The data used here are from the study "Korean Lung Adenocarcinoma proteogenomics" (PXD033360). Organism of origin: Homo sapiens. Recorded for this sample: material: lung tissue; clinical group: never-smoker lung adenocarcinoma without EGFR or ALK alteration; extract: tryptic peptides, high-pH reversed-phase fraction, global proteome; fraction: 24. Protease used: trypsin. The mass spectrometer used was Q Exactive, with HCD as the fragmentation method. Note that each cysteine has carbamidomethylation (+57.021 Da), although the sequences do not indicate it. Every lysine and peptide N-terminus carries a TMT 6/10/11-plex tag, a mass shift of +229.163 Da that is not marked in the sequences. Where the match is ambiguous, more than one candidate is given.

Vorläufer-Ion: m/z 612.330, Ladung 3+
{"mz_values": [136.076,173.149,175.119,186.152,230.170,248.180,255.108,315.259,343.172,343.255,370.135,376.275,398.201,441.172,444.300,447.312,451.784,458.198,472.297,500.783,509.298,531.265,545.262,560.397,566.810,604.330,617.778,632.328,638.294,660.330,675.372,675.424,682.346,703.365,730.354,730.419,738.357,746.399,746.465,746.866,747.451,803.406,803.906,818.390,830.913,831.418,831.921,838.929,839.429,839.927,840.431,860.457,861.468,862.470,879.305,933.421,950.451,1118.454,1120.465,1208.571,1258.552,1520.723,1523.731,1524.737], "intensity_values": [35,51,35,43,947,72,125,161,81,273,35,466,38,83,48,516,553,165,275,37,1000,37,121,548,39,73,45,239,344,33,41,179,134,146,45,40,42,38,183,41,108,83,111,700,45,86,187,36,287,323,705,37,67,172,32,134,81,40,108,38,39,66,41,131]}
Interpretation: LECADDRADLAK
Posterior probability: 99%
Modified residues: only the fixed ones | Chemical formula: C71[13C]8H133N19[15N]2O26S | Calculated mass: 1833.9660 Da | Explained intensity: 68% | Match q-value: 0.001 | Measured neutral mass: 1833.968 Da | Cleavage: one end was not made by the enzyme | Residues whose order the peaks leave open: none
Ion assignments:
376.275 y_1
447.312 y_2
560.397 y_3
675.424 y_4
746.465 y_5
451.784 y_6++
509.298 y_7++
566.810 y_8++
682.346 y_10++
746.866 y_11++
343.255 b_1
472.297 b_2
632.328 b_3
703.365 b_4
818.390 b_5
933.421 b_6
545.262 b_7++
638.294 b_9++
730.354 b_11++
500.783 y_7-NH3++
738.357 y_11-NH3++
1258.552 b_9-NH3
315.259 a_1
444.300 a_2
604.330 a_3
675.372 a_4
343.172 internal DRA
458.198 internal ADDR
230.170 cleaved tag